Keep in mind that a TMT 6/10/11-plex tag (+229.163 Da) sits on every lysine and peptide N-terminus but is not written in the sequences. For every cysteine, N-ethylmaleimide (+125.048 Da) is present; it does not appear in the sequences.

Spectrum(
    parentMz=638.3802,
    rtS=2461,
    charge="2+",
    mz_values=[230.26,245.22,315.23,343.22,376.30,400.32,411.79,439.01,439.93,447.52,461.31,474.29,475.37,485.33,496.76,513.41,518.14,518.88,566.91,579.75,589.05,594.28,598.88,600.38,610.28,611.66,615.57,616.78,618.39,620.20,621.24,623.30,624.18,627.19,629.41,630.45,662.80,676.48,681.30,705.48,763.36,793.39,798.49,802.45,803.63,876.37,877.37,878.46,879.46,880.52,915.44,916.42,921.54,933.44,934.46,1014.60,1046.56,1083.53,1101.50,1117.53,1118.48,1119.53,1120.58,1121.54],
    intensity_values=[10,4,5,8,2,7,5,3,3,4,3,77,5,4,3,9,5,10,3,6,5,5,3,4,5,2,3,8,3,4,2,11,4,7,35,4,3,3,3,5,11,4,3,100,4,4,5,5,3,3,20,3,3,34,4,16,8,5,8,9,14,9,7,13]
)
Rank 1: LGLSSDLVSR
Probability: 0.99
Other candidates: n/a
Modified residues: only the fixed ones | Chemical formula: C52[13C]4H99N14[15N]O18 | Calculated monoisotopic mass: 1274.7397 Da | Precursor error: +4.8 ppm | Intensity explained: 60% | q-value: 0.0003 | Order not fixed by the main ion series: S5-D6, L7-V8, S9-R10
Ions assigned: 315.23 a1, 343.22 b1, 400.32 b2, 474.29 y4, 475.37 y4 iso1, 485.33 a3, 513.41 b3, 600.38 b4, 629.41 p-H2O++, 763.36 y7, 802.45 b6, 803.63 b6 iso1, 876.37 y8, 915.44 b7 or y9-H2O, 933.44 y9, 934.46 y9 iso1, 1014.60 b8, 1083.53 b9-H2O

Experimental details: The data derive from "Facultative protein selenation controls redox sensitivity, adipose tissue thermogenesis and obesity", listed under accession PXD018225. This sample is of Mus musculus origin. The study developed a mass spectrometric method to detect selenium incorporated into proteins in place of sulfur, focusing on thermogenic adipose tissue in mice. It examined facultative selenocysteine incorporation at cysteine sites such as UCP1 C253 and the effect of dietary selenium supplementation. Tissue homogenized with TCEP and iodoacetamide or NEM alkylation, LysC/trypsin digestion, C18 SPE; nanoLC C18 180 min gradient, data-dependent MS/MS on Orbitrap (Fusion/Velos), some experiments with TMT SPS-MS3 quantitation. The protein sample was treated with trypsin for digestion. MS/MS on LTQ Orbitrap Velos, fragmentation by CID. Low-resolution MS/MS; allow 0.5 m/z on fragment masses.